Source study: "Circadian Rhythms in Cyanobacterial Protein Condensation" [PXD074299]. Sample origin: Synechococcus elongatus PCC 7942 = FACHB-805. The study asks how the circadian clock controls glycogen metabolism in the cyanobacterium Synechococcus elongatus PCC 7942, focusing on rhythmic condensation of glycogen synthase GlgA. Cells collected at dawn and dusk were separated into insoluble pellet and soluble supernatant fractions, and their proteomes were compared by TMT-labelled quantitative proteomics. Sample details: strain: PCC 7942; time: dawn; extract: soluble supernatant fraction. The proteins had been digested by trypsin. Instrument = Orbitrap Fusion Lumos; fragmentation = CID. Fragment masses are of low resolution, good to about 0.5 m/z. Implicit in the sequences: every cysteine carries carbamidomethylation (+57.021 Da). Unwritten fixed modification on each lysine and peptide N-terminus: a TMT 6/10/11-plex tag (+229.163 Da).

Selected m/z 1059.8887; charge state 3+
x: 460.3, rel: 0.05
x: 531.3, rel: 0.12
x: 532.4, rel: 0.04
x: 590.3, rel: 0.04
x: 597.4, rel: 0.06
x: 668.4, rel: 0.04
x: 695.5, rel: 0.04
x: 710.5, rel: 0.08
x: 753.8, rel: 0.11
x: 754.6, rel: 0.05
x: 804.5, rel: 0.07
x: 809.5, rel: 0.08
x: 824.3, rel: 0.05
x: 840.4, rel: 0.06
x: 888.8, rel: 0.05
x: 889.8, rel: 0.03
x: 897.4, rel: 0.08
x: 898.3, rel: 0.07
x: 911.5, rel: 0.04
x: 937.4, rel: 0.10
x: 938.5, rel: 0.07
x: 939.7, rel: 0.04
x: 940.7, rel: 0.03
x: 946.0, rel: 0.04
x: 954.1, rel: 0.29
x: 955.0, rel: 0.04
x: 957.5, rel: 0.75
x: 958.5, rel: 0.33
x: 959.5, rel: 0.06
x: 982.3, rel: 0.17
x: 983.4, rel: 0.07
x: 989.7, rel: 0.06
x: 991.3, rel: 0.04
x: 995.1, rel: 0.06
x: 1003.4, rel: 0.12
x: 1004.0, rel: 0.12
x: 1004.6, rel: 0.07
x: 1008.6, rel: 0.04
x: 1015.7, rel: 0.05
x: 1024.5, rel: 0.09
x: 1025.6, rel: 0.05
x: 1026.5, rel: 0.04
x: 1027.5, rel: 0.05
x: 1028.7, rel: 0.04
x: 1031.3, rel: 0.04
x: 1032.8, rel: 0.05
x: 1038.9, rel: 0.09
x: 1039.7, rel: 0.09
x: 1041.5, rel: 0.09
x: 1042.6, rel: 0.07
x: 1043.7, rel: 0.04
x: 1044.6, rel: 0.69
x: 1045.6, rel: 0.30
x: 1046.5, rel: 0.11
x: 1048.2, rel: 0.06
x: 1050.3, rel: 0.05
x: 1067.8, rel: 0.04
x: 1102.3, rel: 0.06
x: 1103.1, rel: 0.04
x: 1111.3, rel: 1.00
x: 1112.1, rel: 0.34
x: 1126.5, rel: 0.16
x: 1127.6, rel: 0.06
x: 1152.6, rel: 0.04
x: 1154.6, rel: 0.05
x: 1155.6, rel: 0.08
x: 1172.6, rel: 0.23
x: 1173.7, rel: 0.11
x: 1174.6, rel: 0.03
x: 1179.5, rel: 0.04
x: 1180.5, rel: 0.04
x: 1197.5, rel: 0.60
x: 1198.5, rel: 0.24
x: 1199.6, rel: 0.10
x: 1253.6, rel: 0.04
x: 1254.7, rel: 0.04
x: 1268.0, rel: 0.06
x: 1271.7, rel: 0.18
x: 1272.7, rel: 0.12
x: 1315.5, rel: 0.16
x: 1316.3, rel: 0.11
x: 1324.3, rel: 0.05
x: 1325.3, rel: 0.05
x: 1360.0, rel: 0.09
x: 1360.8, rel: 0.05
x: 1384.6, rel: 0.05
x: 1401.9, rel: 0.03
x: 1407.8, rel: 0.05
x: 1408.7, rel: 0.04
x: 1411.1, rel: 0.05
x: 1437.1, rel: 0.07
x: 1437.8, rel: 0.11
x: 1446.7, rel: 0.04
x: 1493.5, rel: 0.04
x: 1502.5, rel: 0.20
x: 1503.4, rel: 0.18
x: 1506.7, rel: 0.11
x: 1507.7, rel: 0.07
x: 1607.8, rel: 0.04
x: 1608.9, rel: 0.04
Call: MM[Oxidation]GFQAAGSAPLVTGEIVQSPDTIATAIR - 70%; alternatively M[Oxidation]MGFQAAGSAPLVTGEIVQSPDTIATAIR - 30%
Same sequence; the site is what is uncertain.
Protein's organism: Synechococcus elongatus
Precursor neutral mass: 3176.644 Da
Matched peaks for the leading candidate:
y4 460.3
y5 531.3
y5 isotope 532.4
b14^2+ 804.5
b5 840.4
b16^2+ 897.4
b17^2+ 954.1
y9 957.5
y9 isotope 958.5
b7 982.3
b7 isotope 983.4
b18^2+ 1003.4
y10-17 1027.5
y10 1044.6
y10 isotope 1045.6
b20^2+ 1111.3
b9 1126.5
b9 isotope 1127.6
y11-18 1154.6
y11-17 1155.6
y11 1172.6
y11 isotope 1173.7
b10-18 1179.5
b10 1197.5
b10 isotope 1198.5
y12 1271.7
y12 isotope 1272.7
b25^2+ 1360.0
y13 1384.6
b12 1407.8
b12 isotope 1408.7
b28^2+ 1502.5
b13 1506.7
b13 isotope 1507.7
b14 1607.8
b14 isotope 1608.9